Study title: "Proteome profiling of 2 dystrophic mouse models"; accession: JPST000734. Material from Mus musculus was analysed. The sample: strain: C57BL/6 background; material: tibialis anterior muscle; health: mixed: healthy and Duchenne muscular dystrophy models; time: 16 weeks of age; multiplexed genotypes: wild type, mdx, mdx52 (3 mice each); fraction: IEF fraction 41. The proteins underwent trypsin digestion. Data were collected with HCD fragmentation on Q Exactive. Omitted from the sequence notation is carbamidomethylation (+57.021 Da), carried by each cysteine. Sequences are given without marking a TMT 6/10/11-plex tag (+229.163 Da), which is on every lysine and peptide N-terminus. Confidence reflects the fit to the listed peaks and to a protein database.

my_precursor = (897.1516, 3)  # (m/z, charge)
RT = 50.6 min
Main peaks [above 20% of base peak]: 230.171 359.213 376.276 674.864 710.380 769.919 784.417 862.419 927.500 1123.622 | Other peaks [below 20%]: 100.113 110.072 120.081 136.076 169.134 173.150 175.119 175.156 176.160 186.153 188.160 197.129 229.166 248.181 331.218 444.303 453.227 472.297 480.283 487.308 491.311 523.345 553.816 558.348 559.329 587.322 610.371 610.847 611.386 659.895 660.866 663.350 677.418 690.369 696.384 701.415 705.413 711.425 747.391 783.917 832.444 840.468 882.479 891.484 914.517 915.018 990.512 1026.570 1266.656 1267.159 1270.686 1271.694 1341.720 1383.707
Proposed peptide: ELSMGDKEAFPVSETSFK (prob. 99%)
Monoisotopic mass: 2688.4289 Da
Error: +1.5 ppm
Bonds covered: 16 of 17
Organism: Mus musculus
Neutral mass: 2688.433 Da
Order taken from the database: K7-E8
Ion assignments: 376.28 y(1) | 523.35 y(2) | 610.37 y(3) | 711.43 y(4) | 840.47 y(5) | 927.50 y(6) | 1026.57 y(7) | 1123.62 y(8) | 1270.69 y(9) | 1341.72 y(10) | 914.52 y(12)++ | 359.21 b(1) | 472.30 b(2) | 559.33 b(3) | 690.37 b(4) | 747.39 b(5) | 862.42 b(6) | 674.86 b(8)++ | 710.38 b(9)++ | 783.92 b(10)++ | 832.44 b(11)++ | 331.22 a(1) | 444.30 a(2) | 891.48 prec-NH3+++ | 169.13 PV-CO internal | 197.13 PV internal | 487.31 KE internal | 558.35 KEA internal | 705.41 KEAF internal | 120.08 imm. F | 230.17 whole tag | 784.42 b(10)++ iso1 | 915.02 y(12)++ iso1 | 1271.69 y(9) iso1